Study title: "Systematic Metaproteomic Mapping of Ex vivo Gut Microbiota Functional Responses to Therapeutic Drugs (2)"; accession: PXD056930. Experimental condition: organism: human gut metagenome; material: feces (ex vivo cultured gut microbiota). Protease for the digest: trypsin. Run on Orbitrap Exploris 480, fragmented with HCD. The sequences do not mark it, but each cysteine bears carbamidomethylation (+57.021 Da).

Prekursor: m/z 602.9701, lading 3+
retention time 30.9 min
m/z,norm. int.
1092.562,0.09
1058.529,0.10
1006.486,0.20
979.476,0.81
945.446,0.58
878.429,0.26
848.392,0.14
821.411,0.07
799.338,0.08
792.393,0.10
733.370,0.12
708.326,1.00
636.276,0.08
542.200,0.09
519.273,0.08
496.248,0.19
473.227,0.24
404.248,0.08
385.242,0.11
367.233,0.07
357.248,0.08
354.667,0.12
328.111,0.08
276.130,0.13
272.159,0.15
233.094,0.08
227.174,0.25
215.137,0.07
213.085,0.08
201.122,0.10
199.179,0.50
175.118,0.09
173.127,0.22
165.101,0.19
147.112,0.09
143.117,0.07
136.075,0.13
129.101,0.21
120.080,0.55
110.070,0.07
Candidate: FQQTMILPDN[+0.9840]VDKEK (0.95)
Precursor mass error: +0.8 ppm
Matched intensity: 33%
Bond coverage: 9 of 14
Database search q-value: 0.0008
Measured neutral mass: 1805.888 Da
Stretches of unproven order: F1-Q2, Q3-M5, N10-V11, K13-E14
Peak labels:
120.080 F immonium
129.101 y1-18
147.112 y1
276.130 b2
328.111 internal PDN[+0.9840]
404.248 y3
473.227 y8^2
519.273 y4
636.276 b5
733.370 y6
821.411 y14-18^2
848.392 y7
945.446 y8
1058.529 y9